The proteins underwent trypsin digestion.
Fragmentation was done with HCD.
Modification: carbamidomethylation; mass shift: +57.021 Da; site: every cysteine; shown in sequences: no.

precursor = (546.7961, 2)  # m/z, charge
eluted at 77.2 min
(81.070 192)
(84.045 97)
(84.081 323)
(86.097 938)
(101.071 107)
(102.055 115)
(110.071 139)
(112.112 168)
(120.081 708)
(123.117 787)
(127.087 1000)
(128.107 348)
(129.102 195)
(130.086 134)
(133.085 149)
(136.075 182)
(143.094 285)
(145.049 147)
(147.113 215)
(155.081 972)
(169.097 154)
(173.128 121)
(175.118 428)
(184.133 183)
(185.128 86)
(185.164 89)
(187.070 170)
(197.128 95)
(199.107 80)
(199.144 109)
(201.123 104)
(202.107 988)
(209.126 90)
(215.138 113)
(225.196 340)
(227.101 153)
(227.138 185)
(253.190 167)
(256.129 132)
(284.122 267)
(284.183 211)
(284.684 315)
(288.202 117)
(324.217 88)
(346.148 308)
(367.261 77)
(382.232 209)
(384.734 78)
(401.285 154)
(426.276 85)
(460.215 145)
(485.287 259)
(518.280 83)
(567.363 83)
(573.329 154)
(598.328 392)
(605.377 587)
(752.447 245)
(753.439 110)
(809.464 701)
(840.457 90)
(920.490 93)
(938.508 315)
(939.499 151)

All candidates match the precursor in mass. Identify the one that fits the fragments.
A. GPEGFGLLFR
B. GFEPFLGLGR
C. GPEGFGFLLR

The answer is C.

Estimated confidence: 0.99
Labelled peaks: {"immonium E-H2O": 84.045, "immonium L/I": 86.097, "immonium E": 102.055, "immonium F": 120.081, "a2": 127.087, "b2": 155.081, "y1": 175.118, "EG internal": 187.070, "PE-CO internal": 199.107, "PE internal": 227.101, "a3": 256.129, "b3": 284.122, "y2": 288.202, "y3": 401.285, "y9++": 518.280, "y5": 605.377, "y6": 752.447, "y7": 809.464, "y8-H2O": 920.490, "y8": 938.508}